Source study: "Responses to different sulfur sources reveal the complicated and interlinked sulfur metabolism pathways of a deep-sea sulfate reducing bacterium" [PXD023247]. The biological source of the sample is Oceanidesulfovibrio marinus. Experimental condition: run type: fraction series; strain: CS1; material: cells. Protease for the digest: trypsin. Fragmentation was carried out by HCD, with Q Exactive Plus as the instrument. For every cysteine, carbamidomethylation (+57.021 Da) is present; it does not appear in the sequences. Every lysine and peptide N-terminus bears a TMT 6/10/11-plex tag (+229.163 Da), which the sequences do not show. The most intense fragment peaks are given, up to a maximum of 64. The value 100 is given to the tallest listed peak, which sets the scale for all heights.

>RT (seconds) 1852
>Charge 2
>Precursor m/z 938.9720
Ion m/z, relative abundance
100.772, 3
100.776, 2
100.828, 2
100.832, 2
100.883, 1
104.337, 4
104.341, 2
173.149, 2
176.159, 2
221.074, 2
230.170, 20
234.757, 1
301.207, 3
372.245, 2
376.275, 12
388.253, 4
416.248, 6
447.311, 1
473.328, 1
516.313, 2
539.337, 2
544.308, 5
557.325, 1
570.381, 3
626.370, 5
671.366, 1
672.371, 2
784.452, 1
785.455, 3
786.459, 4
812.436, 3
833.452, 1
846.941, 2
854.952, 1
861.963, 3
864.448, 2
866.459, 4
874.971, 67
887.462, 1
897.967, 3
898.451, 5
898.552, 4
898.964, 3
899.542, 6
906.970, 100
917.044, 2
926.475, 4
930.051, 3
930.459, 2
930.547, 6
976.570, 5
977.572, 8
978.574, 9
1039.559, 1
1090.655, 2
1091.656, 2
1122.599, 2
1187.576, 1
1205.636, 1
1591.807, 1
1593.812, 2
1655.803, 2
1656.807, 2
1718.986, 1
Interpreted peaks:
| m/z | ion |
|---|---|
| 376.275 | y1 +K |
| 539.337 | y2 +Y |
| 626.370 | y3 +S |
| 812.436 | y5 +GE |
| 926.475 | y6 +N |
| 1039.559 | y7 +I |
| 416.248 | b1 +W |
| 544.308 | b2 +Q |
| 1122.599 | y8-CH4SO |
| 887.462 | b5-CH4SO |
| 1187.576 | b8-CH4SO |
| 388.253 | a1 |
| 516.313 | a2 |
| 906.970 | precursor-CH4SO²⁺ |
| 930.459 | precursor-NH3²⁺ |
| 230.170 | tag ion |
Putative IDs: {"WQM(+15.99)M(+15.99)INGESYK": 0.90}
Modifications: oxidation on M3 and oxidation on M4
Formula: C77[13C]8H131N17[15N]2O24S2
Mass error: +1.6 ppm
Intensity explained: 47%
Cleavages seen: 8 of 10
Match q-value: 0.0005
Protein match: Adenylyl-sulfate reductase subunit alpha (DQK91_00230, A0A6P1ZPA3)